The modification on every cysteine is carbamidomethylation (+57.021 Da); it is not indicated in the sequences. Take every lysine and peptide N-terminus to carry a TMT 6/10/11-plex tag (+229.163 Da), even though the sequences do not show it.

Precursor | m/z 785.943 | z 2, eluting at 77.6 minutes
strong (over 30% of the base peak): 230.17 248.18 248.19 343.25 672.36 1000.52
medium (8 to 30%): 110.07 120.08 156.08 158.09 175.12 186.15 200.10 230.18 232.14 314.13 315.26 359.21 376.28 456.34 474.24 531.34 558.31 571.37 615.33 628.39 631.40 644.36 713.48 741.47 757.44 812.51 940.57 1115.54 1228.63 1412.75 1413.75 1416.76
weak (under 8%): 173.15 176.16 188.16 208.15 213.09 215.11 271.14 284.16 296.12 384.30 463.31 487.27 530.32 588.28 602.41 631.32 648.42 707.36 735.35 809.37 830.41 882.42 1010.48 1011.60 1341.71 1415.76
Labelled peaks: {"158.09": "y1-NH3", "175.12": "y1", "215.11": "y2-NH3", "230.17": "cleaved tag", "232.14": "y2", "271.14": "int. AQA", "315.26": "a1", "343.25": "b1", "456.34": "b2", "571.37": "b3", "628.39": "b4", "631.32": "y6", "713.48": "a5", "741.47": "b5", "812.51": "b6", "830.41": "y8", "940.57": "b7", "1000.52": "y10", "1011.60": "b8", "1115.54": "y11", "1228.63": "y12"}
Proposed peptide: LLDGLAQAQAEGR [very strong]
Chemical formula: C64[13C]4H116N19[15N]O22 | Explained intensity: 49% | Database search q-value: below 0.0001 | Protein match: 1-phosphatidylinositol 4,5-bisphosphate phosphodiesterase beta-3 (PLCB3, Q01970) | Protein positions: 992-1004 | Neutral mass: 1569.871 Da

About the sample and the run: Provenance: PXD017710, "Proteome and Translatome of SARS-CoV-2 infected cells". Sample from Homo sapiens. The protein sample was treated with trypsin for digestion. MS/MS on Q Exactive HF, fragmentation by HCD.